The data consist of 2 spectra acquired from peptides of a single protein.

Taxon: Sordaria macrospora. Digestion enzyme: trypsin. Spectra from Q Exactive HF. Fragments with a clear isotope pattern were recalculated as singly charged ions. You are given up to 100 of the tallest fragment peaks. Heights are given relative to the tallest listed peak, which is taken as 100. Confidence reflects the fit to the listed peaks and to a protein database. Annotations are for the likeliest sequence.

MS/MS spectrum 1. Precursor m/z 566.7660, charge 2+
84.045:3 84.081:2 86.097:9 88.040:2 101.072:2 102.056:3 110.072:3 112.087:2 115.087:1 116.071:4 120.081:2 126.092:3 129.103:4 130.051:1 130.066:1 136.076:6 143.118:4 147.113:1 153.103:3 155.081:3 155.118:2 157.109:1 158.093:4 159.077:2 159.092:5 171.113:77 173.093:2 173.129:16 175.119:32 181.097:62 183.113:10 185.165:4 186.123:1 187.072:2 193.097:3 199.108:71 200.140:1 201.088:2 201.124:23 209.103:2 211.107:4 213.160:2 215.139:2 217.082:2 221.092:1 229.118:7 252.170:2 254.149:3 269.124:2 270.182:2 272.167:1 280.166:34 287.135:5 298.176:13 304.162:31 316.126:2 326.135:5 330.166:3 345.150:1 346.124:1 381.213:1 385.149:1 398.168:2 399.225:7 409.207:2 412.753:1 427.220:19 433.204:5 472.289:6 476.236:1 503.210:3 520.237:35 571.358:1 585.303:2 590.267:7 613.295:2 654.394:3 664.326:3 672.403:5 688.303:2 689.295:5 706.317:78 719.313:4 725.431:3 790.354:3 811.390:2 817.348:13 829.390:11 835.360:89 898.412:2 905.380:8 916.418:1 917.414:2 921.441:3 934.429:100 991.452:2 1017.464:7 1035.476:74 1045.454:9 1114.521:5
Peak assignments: y1 +R (175.119); y2 +E (304.162); y3 +E (433.204); y4 +S (520.237); y5 +W (706.317); y6 +E (835.360); y7 +V (934.429); y8 +T (1035.476); b2 +PT (199.108); b3 +V (298.176); b4 +E (427.220); b5 +W (613.295); y1-18 (157.109); y1-17 (158.093); y2-17 (287.135); y4-17 (503.210); y5-18 (688.303); y5-17 (689.295); y5-17^2 (345.150); y6-18 (817.348); y7-18 (916.418); y8-18 (1017.464); b2-18 (181.097); b3-18 (280.166); b4-18 (409.207); a2 (171.113); a3 (270.182); a4 (399.225); a5 (585.303); int TV-28 (173.129); int TV-18 (183.113); int TV (201.124); int VE-18 (211.107); int SE (217.082); int VE (229.118); int TVE (330.166); int SEE (346.124); imm(E-18) (84.045); imm(E) (102.056); imm(R-17) (112.087); imm(W) (159.092)
Top hit: PTVEWSEER 0.99

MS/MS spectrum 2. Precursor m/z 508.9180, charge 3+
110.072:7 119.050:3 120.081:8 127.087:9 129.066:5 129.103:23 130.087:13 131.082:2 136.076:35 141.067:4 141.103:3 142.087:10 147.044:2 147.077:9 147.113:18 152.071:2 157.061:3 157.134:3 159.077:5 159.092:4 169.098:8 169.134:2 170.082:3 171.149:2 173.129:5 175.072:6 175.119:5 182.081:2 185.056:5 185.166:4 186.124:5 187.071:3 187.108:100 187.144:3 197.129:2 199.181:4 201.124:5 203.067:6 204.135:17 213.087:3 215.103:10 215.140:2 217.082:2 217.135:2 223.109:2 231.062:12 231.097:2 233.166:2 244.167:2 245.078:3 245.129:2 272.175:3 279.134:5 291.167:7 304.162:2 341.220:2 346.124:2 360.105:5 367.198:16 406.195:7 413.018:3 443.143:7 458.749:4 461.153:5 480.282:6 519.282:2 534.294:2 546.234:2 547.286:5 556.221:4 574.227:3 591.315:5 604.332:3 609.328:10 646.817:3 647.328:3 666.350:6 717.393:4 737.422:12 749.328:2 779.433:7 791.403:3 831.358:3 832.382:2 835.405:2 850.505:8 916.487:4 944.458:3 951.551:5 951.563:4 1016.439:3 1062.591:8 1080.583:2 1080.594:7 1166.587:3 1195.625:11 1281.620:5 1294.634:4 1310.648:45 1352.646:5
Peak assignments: y1 +K (147.113); y2 +G (204.135); y3 +Y (367.198); y4 +I (480.282); y5 +E (609.328); y6 +K (737.422); y7 +L (850.505); y8 +T (951.551); y9 +E (1080.594); y10 +D (1195.625); y11 +D (1310.648); b2 +DV (215.103); y1-18 (129.103); y1-17 (130.087); y2-18 (186.124); y5-18 (591.315); y9-18 (1062.591); y11-18^2 (646.817); a2 (187.108); int TL-28 (187.144); int TL-18 (197.129); int DD-28 (203.067); int ET-18 (213.087); int TL (215.140); int DE-28 (217.082); int DD (231.062); int ET (231.097); int DE (245.078); int DET (346.124); int DDE (360.105); int DDET (461.153); int KEIY (534.294); imm(Y) (136.076)
Top hit: DVDDETLKEIYGK 0.99

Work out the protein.
Elongation factor 1-alpha (SMACR_03426, A0A8S8ZCE2).

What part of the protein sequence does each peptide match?
DVDDETLKEIYGK (287-299), PTVEWSEER (452-460).

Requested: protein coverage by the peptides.
22 of 733 residues, which is 3%.